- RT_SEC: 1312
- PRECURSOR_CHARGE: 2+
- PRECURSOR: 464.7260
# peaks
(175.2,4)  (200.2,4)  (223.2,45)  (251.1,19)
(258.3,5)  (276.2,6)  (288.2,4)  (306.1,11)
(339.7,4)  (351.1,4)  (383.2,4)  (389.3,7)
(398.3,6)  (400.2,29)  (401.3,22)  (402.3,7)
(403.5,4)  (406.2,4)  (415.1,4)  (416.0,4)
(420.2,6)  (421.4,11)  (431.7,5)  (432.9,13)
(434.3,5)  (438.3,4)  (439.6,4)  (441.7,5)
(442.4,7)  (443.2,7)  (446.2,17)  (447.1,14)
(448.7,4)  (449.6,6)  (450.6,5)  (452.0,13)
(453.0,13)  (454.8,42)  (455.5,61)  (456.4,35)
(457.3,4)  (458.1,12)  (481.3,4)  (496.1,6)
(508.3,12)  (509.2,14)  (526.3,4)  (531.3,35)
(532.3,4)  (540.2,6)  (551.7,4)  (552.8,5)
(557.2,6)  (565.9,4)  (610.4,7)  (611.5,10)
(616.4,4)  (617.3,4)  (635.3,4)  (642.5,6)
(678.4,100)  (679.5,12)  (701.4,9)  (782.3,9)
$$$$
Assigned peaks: 276.2 y2 | 389.3 y3 | 531.3 y5 | 678.4 y6 | 421.4 y7(2+) | 251.1 b2 | 398.3 b3 | 540.2 b5 | 782.3 b7 | 442.4 y4-18 | 635.3 b6-18 | 223.2 a2 | 455.5 prec-18(2+) | 532.3 y5 isotope | 679.5 y6 isotope
Proposed sequence: SYM(ox)AALEK
Conf.: 0.99
Monoisotopic mass: 927.4372 Da; Precursor error: +0.3 ppm; Cleavages seen: 6 of 7; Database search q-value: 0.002; Precursor neutral mass: 927.437 Da; Order not shown by the fragments: none

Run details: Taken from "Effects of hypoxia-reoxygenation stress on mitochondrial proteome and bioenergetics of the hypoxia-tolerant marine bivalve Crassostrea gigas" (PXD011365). This sample is of Magallana gigas origin. Experimental condition: material: gill mitochondria. Peptides were generated by digestion with trypsin. Fragmentation mode: CID. Fragment m/z values are accurate only to about 0.5.